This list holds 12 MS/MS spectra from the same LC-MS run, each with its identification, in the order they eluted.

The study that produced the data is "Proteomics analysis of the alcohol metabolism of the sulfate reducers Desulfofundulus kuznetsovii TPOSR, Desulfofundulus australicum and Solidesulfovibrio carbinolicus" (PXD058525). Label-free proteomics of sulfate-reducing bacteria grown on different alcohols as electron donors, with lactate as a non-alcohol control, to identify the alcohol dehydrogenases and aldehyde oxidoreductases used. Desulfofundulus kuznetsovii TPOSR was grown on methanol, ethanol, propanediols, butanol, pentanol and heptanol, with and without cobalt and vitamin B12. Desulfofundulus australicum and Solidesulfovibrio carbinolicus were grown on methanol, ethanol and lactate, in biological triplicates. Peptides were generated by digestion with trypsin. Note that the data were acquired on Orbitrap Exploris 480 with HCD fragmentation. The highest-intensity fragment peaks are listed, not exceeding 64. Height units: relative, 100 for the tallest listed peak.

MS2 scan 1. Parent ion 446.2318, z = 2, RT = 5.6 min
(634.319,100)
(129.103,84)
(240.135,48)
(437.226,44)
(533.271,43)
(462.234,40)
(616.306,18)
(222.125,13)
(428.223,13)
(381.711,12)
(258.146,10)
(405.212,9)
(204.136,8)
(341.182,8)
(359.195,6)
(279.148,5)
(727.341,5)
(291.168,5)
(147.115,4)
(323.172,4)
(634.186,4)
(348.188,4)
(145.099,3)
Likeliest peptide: EKTAGGGSGK
Confidence in the match: 0.99
PTMs: none
Intensity explained: 91%
Bond coverage: 9 of 9
Precursor neutral mass: 890.449 Da
Annotated peaks:
y1-18 129.103
y1 147.115
y2 204.136
b2-18 240.135
b2 258.146
y3 291.168
b3-18 341.182
y4 348.188
b3 359.195
y9^2+ 381.711
y5 405.212
prec-18^2+ 437.226
y6 462.234
y7 533.271
y8-18 616.306
y8 634.319
b9-18 727.341

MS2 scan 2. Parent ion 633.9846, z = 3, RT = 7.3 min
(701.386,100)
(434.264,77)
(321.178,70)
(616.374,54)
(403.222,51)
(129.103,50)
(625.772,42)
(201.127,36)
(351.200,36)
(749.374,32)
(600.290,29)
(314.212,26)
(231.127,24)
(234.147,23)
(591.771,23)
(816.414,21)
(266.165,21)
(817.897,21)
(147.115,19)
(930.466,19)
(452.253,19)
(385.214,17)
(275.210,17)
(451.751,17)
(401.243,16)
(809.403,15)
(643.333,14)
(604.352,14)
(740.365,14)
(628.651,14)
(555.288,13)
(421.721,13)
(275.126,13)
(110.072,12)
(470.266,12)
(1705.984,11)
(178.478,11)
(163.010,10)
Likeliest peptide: KHHPDLNQNDPEAEKK
Confidence in the match: 0.99
PTMs: none
Intensity explained: 54%
Bond coverage: 9 of 15
Precursor neutral mass: 1898.932 Da
Annotated peaks:
imm(H) 110.072
y1-18 129.103
y1 147.115
b2 266.165
int. HH 275.126
y2 275.210
y6^2+ 351.200
b3-18 385.214
b3 403.222
b7^2+ 421.721
int. PEAEK 555.288
b10-17^2+ 591.771
b10^2+ 600.290
y11^2+ 643.333
y6 701.386
y13-18^2+ 740.365
y13^2+ 749.374
y14-17^2+ 809.403
y7 816.414
y14^2+ 817.897
y8 930.466

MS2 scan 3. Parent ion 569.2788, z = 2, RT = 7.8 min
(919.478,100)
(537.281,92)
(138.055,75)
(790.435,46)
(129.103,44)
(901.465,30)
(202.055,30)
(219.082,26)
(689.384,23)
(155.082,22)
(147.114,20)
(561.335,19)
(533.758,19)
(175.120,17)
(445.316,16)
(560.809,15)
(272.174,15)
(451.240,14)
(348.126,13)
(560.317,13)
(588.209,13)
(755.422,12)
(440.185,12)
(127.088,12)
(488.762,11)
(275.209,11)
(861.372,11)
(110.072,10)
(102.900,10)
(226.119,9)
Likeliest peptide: AM(+15.99)ETEDGLKK
Confidence in the match: 0.99
PTMs: oxidation on M2
Intensity explained: 63%
Bond coverage: 7 of 9
Precursor neutral mass: 1136.543 Da
Annotated peaks:
y1-18 129.103
y1 147.114
b2-64 155.082
b2 219.082
y2 275.209
b3 348.126
y4 445.316
y8-18^2+ 451.240
y9^2+ 533.758
prec-64^2+ 537.281
y6 689.384
y7 790.435
y8-18 901.465
y8 919.478

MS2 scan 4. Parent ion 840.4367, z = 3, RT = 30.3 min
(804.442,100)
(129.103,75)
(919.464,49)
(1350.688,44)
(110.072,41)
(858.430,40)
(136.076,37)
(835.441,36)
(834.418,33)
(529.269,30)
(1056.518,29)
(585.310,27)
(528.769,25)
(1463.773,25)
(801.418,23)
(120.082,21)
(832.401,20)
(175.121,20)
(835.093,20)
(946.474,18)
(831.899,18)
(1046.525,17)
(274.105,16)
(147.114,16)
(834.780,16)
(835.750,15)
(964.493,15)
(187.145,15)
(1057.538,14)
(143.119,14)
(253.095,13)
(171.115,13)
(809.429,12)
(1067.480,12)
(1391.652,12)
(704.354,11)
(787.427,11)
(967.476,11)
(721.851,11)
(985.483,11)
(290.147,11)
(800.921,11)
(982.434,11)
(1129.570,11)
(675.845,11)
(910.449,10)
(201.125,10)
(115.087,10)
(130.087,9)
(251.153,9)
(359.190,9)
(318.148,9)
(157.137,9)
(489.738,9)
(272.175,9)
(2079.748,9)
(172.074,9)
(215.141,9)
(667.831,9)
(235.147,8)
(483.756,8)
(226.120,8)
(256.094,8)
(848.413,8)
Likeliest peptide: WGAARPPVEITGDIHDPNSIAFR
Confidence in the match: 0.90
PTMs: none
Intensity explained: 53%
Bond coverage: 7 of 22
Precursor neutral mass: 2518.288 Da
Annotated peaks:
imm(H) 110.072
imm(F) 120.082
y1 175.121
int. IT-28 187.145
int. SI 201.125
int. IT 215.141
int. IH 251.153
int. HD 253.095
int. TGD-18 256.094
int. TGD 274.105
y9^2+ 528.769
y9^2+ M+1 529.269
y10^2+ 585.310
b13^2+ 675.845
y13^2+ 721.851
b15^2+ 800.921
y7 804.442
prec-18^3+ 834.418
b16^2+ 858.430
y8 919.464
b9-18 946.474
b9 964.493
y9 1056.518
y21-18^2+ 1129.570
b13 1350.688
b14 1463.773

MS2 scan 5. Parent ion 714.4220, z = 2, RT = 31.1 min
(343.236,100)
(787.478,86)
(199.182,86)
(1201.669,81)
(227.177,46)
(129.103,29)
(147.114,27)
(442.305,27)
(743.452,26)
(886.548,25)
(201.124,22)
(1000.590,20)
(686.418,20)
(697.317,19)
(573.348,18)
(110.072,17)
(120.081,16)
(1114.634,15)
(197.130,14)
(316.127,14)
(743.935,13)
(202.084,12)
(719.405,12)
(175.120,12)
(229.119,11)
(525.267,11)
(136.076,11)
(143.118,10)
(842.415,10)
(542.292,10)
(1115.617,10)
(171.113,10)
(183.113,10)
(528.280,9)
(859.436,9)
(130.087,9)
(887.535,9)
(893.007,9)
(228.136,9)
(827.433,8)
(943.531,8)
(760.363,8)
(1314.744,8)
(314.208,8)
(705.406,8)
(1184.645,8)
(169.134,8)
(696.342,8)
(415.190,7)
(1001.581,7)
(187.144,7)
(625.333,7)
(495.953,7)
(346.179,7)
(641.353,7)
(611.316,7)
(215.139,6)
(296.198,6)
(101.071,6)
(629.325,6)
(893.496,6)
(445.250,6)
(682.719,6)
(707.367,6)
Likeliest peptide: ILSNNVTLMVPVK
Confidence in the match: 0.99
PTMs: none
Intensity explained: 68%
Bond coverage: 10 of 12
Precursor neutral mass: 1426.829 Da
Annotated peaks:
y1-18 129.103
y1-17 130.087
y1 147.114
int. VP-28 169.134
int. LS-18 183.113
int. TL-28 187.144
int. VP 197.130
a2 199.182
int. LS 201.124
int. SN 202.084
int. TL 215.139
b2 227.177
b3-18 296.198
b3 314.208
int. SNN 316.127
y3 343.236
int. TLM 346.179
y4 442.305
int. VTLM 445.250
b5-17 525.267
b5 542.292
y5 573.348
prec-18^2+ 705.406
y7 787.478
y8 886.548
y9 1000.590
y10 1114.634
y11-17 1184.645
y11 1201.669
y12 1314.744

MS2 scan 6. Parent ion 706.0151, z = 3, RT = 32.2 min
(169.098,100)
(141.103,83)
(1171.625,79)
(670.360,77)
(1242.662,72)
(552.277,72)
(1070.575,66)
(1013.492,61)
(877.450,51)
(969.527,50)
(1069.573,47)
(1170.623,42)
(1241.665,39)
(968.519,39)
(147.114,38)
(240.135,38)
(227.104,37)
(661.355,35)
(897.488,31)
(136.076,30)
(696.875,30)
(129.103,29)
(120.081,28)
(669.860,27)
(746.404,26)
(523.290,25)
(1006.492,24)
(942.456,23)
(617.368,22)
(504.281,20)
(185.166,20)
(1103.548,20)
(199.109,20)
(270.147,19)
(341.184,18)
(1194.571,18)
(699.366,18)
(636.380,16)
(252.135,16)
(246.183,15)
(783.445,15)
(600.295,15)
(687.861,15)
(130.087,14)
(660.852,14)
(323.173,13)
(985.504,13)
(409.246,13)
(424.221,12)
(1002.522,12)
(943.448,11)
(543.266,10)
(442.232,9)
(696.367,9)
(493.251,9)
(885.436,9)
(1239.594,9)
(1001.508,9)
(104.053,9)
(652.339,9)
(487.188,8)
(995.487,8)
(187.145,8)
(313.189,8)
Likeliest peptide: FALMHVADGAPEMELSQAAK
Confidence in the match: 0.99
PTMs: none
Intensity explained: 31%
Bond coverage: 11 of 19
Precursor neutral mass: 2115.023 Da
Annotated peaks:
imm(M) 104.053
imm(F) 120.081
y1-18 129.103
y1-17 130.087
y1 147.114
b6-18^2+ 341.184
int. PEME 487.188
y5 504.281
y10-18^2+ 543.266
y10^2+ 552.277
b5 600.295
y6 617.368
b6 699.366
y7 746.404
y8 877.450
b8 885.436
b9 942.456
a10 985.504
b10-18 995.487
y9 1006.492
b10 1013.492
y10 1103.548
b12 1239.594
Likely interfering peptide: APATTANFLNYVK (2+, m/z 705.38): b2 169.098, b3 240.135, y2 246.183, y3 409.246, b5 442.232, y4 523.290, y5 636.380, y6 783.445, y7 897.488, b10 1001.508, y9 1069.573, y10 1170.623, y11 1241.665

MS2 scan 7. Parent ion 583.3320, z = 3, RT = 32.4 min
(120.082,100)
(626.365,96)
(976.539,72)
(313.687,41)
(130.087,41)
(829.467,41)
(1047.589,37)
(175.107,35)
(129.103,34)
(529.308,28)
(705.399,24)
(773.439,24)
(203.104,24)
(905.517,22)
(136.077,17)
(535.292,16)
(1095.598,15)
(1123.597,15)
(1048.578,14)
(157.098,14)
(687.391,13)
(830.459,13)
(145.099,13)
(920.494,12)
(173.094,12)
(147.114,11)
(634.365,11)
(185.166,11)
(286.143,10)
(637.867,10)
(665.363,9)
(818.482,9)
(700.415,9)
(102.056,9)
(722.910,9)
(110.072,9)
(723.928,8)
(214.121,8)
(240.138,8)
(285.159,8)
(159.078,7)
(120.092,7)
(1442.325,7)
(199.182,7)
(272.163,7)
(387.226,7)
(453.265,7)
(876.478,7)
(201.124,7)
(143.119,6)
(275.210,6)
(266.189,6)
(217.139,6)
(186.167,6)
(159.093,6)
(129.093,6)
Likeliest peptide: TTTAVNLAASLAVMEKK
Confidence in the match: 0.99
PTMs: none
Intensity explained: 44%
Bond coverage: 13 of 16
Precursor neutral mass: 1746.974 Da
Annotated peaks:
imm(E) 102.056
y1-18 129.103
y1-17 130.087
y1 147.114
a2 175.107
b2 203.104
int. TAV 272.163
y2 275.210
int. AVN 285.159
b3-18 286.143
y3-17 387.226
y8^2+ 453.265
y4 535.292
y5 634.365
y12^2+ 637.867
y13^2+ 687.391
y6 705.399
y14^2+ 722.910
y15^2+ 773.439
y7 818.482
y8 905.517
y9 976.539
y10 1047.589

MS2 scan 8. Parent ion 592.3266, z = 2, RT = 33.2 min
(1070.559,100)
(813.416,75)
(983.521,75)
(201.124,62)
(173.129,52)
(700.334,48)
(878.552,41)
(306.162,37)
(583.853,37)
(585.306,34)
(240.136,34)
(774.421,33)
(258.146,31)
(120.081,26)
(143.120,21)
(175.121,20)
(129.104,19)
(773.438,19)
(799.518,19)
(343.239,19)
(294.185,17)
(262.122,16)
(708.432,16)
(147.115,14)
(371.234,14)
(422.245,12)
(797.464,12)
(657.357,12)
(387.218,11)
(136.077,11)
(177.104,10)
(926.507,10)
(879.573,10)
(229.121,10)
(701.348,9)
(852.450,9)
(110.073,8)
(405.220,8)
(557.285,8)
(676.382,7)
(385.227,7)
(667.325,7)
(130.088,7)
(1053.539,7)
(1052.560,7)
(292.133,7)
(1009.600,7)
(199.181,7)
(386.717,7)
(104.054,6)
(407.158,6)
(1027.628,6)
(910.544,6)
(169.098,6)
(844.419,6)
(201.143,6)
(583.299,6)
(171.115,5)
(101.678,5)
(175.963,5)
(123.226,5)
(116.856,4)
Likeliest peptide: ISGLLDYQFK
Confidence in the match: 0.99
PTMs: none
Intensity explained: 63%
Bond coverage: 9 of 9
Precursor neutral mass: 1182.639 Da
Annotated peaks:
imm(F) 120.081
y1-18 129.104
y1-17 130.088
imm(Y) 136.077
int. GL-28 143.120
y1 147.115
int. GL 171.115
a2 173.129
b2 201.124
int. LD 229.121
b3-18 240.136
b3 258.146
int. YQ 292.133
y2 294.185
a4 343.239
b4 371.234
y3-17 405.220
int. DYQ 407.158
y3 422.245
y4 585.306
y5 700.334
y6 813.416
y7 926.507
y8 983.521
y9-18 1052.560
y9-17 1053.539
y9 1070.559

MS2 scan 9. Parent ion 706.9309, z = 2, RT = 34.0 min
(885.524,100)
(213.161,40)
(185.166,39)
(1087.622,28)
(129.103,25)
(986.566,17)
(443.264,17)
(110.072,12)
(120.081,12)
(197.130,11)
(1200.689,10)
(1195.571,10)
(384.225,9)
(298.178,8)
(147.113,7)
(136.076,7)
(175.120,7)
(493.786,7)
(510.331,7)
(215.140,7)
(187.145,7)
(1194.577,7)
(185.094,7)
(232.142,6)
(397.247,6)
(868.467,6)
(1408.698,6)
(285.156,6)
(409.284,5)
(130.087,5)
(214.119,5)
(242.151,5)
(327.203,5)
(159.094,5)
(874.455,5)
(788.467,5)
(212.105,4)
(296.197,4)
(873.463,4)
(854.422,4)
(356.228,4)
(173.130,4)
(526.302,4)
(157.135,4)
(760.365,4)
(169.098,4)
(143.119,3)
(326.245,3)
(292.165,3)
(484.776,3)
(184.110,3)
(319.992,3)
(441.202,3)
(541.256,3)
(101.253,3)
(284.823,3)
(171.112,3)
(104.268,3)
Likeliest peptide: LVLTTPGGATLTLR
Confidence in the match: 0.90
PTMs: none
Intensity explained: 58%
Bond coverage: 6 of 13
Precursor neutral mass: 1411.847 Da
Annotated peaks:
y1 175.120
a2 185.166
int. LT-28 187.145
int. LT-18 197.130
int. PGG 212.105
b2 213.161
int. LT 215.140
b3 326.245
b4-18 409.284
y9^2+ 443.264
y10-18^2+ 484.776
y10^2+ 493.786
b5-18 510.331
y8 788.467
y9 885.524
y10 986.566
y11 1087.622
y12 1200.689

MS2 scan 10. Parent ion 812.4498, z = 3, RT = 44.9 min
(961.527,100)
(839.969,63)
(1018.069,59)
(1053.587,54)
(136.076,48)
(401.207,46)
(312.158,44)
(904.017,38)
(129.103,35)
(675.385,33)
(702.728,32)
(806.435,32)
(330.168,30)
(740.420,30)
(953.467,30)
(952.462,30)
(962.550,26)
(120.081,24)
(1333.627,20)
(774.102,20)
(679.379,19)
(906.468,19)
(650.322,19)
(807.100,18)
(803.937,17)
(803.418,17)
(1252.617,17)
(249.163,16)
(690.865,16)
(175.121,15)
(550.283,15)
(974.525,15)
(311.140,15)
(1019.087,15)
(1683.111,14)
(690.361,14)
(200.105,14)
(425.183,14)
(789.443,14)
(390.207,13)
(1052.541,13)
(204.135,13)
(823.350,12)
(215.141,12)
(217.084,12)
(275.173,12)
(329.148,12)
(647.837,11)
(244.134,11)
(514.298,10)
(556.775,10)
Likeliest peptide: DTLALDKTIDTITAQVEIYRR
Confidence in the match: 0.90
PTMs: none
Intensity explained: 56%
Bond coverage: 10 of 20
Precursor neutral mass: 2434.328 Da
Annotated peaks:
imm(Y) 136.076
y1 175.121
int. AQ 200.105
int. TL 215.141
b2 217.084
b3-18 312.158
b3 330.168
b4 401.207
b5 514.298
y11^2+ 675.385
y18^3+ 702.728
y19^3+ 740.420
y20^3+ 774.102
y13^2+ 789.443
y14^2+ 839.969
y15^2+ 904.017
b17-17^2+ 906.468
y16^2+ 961.527
y17^2+ 1018.069
y18^2+ 1053.587

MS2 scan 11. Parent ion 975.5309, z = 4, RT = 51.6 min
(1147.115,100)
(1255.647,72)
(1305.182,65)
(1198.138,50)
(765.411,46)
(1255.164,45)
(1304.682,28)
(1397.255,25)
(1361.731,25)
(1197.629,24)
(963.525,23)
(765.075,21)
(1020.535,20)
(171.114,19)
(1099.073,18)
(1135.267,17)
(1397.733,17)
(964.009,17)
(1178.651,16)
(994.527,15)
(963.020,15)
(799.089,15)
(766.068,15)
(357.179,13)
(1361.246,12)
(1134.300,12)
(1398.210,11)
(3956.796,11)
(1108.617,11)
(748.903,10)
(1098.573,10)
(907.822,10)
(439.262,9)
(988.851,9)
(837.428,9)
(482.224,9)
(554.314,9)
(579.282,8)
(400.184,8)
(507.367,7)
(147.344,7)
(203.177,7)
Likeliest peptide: VAVDNPLLDGLAIVDTPGVDSIIDRHQEITEAFIPR
Confidence in the match: 0.90
PTMs: none
Intensity explained: 65%
Bond coverage: 11 of 35
Precursor neutral mass: 3898.094 Da
Annotated peaks:
b2 171.114
int. DGLA 357.179
int. AVDN 400.184
b5-17 482.224
b6-17 579.282
y12^2+ 748.903
y20^3+ 765.075
y20^3+ M+1 765.411
y24^3+ 907.822
y16^2+ 963.020
y16^2+ M+1 963.525
b10 994.527
y17^2+ 1020.535
y19^2+ 1098.573
y19^2+ M+1 1099.073
y20^2+ 1147.115
b12 1178.651
y21^2+ 1197.629
y21^2+ M+1 1198.138
y22^2+ 1255.164
y23^2+ 1304.682
y23^2+ M+1 1305.182

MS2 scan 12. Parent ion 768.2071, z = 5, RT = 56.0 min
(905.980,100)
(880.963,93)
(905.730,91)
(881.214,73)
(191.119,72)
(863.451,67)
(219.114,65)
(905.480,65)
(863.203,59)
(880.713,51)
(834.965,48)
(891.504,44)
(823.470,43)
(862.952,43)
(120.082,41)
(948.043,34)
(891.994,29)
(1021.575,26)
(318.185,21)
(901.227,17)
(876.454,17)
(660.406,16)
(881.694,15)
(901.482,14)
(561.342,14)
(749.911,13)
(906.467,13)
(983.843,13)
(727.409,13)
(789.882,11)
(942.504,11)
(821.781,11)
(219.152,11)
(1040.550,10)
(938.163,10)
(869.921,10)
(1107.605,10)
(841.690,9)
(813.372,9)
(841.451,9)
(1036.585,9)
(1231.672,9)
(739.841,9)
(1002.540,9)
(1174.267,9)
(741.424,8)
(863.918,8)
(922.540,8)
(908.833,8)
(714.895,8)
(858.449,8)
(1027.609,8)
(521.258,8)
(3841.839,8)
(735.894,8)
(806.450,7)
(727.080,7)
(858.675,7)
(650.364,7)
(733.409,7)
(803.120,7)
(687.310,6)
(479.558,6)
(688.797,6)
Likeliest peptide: AFVASNELGHSYVGPEHFLIGLAEEGEGLAANLLRR
Confidence in the match: 0.90
PTMs: none
Intensity explained: 28%
Bond coverage: 12 of 35
Precursor neutral mass: 3835.999 Da
Annotated peaks:
imm(F) 120.082
a2 191.119
b2 219.114
b3 318.185
y20^3+ 727.080
y20^3+ M+1 727.409
y14^2+ 749.911
y15^2+ 806.450
y16^2+ 834.965
y17^2+ 891.504
y25^3+ 908.833
y18^2+ 948.043
y28^3+ 1002.540
y19^2+ 1021.575
y23^2+ 1231.672